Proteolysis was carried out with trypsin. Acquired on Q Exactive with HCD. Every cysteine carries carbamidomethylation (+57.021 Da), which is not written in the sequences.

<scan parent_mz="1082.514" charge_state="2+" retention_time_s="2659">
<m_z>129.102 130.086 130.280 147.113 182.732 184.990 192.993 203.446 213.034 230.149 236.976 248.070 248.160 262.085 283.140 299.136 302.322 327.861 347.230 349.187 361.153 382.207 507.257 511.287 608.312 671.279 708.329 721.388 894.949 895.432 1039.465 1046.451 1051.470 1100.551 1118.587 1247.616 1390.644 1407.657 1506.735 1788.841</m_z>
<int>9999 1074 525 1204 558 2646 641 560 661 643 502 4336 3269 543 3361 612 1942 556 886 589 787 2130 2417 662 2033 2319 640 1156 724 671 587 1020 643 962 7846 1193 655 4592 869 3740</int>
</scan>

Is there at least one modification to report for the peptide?
No, none.

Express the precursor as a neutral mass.
The expression (m/z − 1.00728) × 2 evaluates to 2163.013 Da.

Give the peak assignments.
y(1)-H2O 129.102
y(11) 1118.587
y(13) 1407.657
b(2) 248.070
y(17) 1788.841
internal-PGQ 283.140
y(2) 248.160
y(4) 507.257
internal-PGQVCE 671.279
internal-PGQV 382.207
y(5) 608.312
y(1) 147.113
y(12) 1247.616
y(6) 721.388
y(1)-NH3 130.086
b(9) 1046.451
y(3) 347.230
y(14) 1506.735
internal-TCV 361.153
y(17)^2 894.949
internal-PSGGVL 511.287
y(13)-NH3 1390.644
y(2)-H2O 230.149
internal-PSGG 299.136
internal-TC 262.085

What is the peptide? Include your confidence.
* SCKPGQVCEPSGGVLTCVTK, 0.99

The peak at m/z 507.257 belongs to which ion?
m/z 507.257 is y(4): the last 4 residues (CVTK), charge 1+.

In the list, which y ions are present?
y1, y2, y3, y4, y5, y6, y11, y12, y13, y14 and y17.

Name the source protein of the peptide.
Mucin-2 (Fcgbp, E9Q9C6), residues 1203 to 1222; number of other genes with the same peptide: 1.